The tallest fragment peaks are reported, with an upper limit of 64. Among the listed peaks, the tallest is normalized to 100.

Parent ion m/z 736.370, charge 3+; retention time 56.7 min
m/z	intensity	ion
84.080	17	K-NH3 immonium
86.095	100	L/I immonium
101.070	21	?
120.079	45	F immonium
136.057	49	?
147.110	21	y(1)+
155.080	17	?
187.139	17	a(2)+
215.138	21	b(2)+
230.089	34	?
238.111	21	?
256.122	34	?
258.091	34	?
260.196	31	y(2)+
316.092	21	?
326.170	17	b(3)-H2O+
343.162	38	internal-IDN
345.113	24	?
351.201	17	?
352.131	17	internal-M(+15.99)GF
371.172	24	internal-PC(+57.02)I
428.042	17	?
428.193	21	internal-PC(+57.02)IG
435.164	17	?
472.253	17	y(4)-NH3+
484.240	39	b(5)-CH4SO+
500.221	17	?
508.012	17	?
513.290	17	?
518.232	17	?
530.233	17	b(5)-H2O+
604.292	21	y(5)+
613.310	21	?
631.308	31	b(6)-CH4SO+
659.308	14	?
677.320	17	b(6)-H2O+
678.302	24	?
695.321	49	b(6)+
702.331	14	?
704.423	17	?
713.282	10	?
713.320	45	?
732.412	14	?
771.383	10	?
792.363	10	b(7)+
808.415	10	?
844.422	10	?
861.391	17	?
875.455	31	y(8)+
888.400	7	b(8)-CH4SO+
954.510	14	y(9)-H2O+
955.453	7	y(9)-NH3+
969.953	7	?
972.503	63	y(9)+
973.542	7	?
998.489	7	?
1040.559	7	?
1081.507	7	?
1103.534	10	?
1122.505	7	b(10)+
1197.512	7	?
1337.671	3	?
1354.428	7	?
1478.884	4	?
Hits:
  LTEM(+15.99)GFPC(+57.02)IGLPGTIDNDIK - strong
Chemical formula: C96H155N23O32S2
Cleavages seen: 9 of 19
Neutral mass: 2206.088 Da
Residues whose order the peaks leave open: L1-T2, E3-F6, C8-G10, G13-I15, D16-D18

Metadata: Digestion of the proteins employed trypsin.